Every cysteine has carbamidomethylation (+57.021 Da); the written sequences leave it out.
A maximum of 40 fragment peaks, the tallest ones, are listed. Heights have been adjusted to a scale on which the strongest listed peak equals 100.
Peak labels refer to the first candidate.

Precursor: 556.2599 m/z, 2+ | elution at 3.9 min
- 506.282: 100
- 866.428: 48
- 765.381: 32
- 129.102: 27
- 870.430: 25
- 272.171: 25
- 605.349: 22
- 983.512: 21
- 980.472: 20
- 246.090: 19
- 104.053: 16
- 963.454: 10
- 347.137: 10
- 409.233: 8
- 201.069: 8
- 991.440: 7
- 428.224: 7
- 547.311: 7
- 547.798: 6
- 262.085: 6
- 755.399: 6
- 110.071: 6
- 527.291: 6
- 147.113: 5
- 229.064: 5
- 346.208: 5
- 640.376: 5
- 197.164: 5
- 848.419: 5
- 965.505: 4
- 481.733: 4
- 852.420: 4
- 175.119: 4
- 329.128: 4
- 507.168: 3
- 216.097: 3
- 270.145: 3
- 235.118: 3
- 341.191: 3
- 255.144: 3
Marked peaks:
175.119 → y1
272.171 → y2
409.233 → y3
506.282 → y4
605.349 → y5
765.381 → y6
866.428 → y7
980.472 → y8
246.090 → b2
347.137 → b3
507.168 → b4
255.144 → y2-NH3
848.419 → y7-H2O
481.733 → y8-H2O++
229.064 → b2-NH3
329.128 → b3-H2O
216.097 → NT internal
235.118 → PH internal
262.085 → TC internal
104.053 → immonium M
110.071 → immonium H
Peptide matches:
- MNTCVPHPR - 99%
Mods: only the fixed ones
Molecular formula: C45H74N16O13S2
Calculated monoisotopic mass: 1110.5063 Da
Precursor mass error: -0.9 ppm
Share of listed intensity explained: 68%
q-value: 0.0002
Neutral mass: 1110.505 Da

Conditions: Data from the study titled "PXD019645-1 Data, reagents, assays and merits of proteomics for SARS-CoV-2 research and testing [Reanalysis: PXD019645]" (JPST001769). Proteolytic enzyme: trypsin. Instrument = Orbitrap Fusion Lumos.